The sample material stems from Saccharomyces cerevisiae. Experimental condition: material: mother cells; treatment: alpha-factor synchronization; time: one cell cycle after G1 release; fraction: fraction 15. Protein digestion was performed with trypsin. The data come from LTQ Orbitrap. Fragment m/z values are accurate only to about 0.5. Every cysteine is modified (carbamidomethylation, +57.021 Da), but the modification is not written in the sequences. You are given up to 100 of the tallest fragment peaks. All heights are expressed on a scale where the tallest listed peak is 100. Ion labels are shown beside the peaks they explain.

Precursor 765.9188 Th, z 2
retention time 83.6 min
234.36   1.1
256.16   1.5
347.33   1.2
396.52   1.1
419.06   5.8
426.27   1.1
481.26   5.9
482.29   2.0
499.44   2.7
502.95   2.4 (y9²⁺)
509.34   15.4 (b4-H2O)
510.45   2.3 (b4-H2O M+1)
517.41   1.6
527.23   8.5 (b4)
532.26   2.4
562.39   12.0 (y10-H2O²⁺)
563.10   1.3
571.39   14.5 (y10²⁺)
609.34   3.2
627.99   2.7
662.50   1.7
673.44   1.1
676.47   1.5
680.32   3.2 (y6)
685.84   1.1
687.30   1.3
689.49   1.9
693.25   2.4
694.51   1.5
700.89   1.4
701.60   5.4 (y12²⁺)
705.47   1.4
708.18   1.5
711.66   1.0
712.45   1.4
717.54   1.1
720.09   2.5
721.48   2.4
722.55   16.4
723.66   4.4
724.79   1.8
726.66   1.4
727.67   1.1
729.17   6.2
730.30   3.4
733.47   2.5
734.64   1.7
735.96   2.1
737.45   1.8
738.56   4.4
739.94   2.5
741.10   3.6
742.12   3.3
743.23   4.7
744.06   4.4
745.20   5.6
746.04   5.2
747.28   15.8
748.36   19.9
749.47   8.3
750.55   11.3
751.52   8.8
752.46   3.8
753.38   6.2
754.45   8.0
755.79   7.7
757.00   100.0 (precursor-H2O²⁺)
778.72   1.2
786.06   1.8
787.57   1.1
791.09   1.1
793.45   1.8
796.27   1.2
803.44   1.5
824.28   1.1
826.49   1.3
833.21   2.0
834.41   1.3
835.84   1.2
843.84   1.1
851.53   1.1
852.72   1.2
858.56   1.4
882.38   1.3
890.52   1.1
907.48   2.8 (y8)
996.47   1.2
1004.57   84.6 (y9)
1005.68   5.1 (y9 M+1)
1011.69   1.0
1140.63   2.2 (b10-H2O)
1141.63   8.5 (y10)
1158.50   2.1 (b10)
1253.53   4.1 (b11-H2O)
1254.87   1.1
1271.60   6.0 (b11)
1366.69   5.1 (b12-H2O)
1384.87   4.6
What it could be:
#1 EFIHPNLYSGLIK | confident
Calculated monoisotopic mass: 1529.8242 Da | Precursor mass error: -0.8 ppm | Bond coverage: 7 of 12 | Source protein: RNA-binding protein RMD9, mitochondrial (RMD9, P53140) | Protein positions: 284-296 | Species: Saccharomyces cerevisiae | Residues the ladder does not order: F2-I3, N6-L7, Y8-G10, I12-K13